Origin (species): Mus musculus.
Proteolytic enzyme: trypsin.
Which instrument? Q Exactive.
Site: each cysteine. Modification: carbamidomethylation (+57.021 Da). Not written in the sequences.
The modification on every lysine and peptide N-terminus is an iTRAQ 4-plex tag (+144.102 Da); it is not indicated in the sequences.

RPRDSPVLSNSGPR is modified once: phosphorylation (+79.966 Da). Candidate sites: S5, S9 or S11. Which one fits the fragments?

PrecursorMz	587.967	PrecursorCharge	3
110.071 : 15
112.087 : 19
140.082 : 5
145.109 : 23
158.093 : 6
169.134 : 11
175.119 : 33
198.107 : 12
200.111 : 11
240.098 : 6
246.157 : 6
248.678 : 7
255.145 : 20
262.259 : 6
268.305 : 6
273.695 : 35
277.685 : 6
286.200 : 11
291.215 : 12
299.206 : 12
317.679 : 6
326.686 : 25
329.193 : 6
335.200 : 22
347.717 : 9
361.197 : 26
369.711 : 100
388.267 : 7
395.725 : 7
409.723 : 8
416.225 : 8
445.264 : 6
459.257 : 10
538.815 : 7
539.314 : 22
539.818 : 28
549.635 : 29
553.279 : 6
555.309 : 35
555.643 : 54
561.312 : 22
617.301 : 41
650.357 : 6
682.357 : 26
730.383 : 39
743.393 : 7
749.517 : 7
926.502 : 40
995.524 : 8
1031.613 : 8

Looking at y6 at 617.301, y7 at 730.383 and y9 at 926.502, the match is with S5, not with S9. The evidence from y6 at 617.301, y7 at 730.383 and y9 at 926.502 fits S5 and not S11. Site assignment: S5 (RPRDS(+79.97)PVLSNSGPR).

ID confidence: confident, 99%
Annotated peaks:
ion	m/z
R-NH3 immonium	112.087
cleaved tag	145.109
y1-NH3	158.093
y1	175.119
y2-NH3	255.145
b3++	277.685
b4-NH3++	326.686
y3	329.193
b4++	335.200
b5-H3PO4++	369.711
y4	416.225
precursor-H3PO4+++	555.309
precursor-H3PO4+++ isotope	555.643
y6	617.301
y13-H3PO4++	682.357
y7	730.383
y9	926.502
y10-H3PO4	995.524